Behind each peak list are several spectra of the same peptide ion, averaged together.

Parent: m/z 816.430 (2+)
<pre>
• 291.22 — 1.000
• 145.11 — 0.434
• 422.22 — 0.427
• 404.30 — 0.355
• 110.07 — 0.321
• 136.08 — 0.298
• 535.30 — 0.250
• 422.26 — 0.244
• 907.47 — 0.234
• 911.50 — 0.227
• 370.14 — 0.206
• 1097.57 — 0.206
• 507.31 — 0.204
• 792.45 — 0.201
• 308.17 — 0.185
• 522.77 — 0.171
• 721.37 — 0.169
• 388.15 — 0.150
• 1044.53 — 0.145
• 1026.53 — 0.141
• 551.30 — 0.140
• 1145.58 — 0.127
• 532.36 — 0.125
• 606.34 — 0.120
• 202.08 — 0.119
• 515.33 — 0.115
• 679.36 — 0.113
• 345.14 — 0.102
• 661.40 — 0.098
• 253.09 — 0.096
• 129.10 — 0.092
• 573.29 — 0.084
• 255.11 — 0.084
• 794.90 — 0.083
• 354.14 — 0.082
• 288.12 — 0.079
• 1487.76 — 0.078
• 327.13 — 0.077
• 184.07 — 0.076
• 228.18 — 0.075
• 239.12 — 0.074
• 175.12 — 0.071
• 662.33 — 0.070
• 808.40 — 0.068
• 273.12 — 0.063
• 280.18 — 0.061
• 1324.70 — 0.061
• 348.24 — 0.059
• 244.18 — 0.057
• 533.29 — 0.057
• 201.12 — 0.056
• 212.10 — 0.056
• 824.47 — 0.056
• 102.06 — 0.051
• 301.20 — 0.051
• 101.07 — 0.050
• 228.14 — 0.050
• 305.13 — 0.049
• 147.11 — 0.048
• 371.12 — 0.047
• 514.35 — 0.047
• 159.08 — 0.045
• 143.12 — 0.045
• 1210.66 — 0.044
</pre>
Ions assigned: y1 291.22 | y2 404.30 | y3 532.36 | y4 661.40 | y5 824.47 | y6 911.50 | y7 1026.53 | y8 1097.57 | y9 1210.66 | y10 1324.70 | b1 308.17 | b2 422.22 | b3 535.30 | b4 606.34 | b5 721.37 | b6 808.40 | y3-H2O 514.35 | y3-NH3 515.33 | a1 280.18 | a3 507.31 | internal NI 228.14 | imm. Q 101.07 | imm. E 102.06 | imm. Y 136.08 | intact tag 145.11
Matches:
- [+144.1021]-YNIADSYEQLK[+144.1021] | confident, 99%
PTMs: an iTRAQ 4-plex tag on the N-terminus and an iTRAQ 4-plex tag on K11 | Formula: C68[13C]6H114N16[15N]2O23 | Theoretical neutral mass: 1630.8446 Da | Intensity explained: 55%

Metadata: Origin (species): Plasmodium falciparum. Fragmentation = HCD.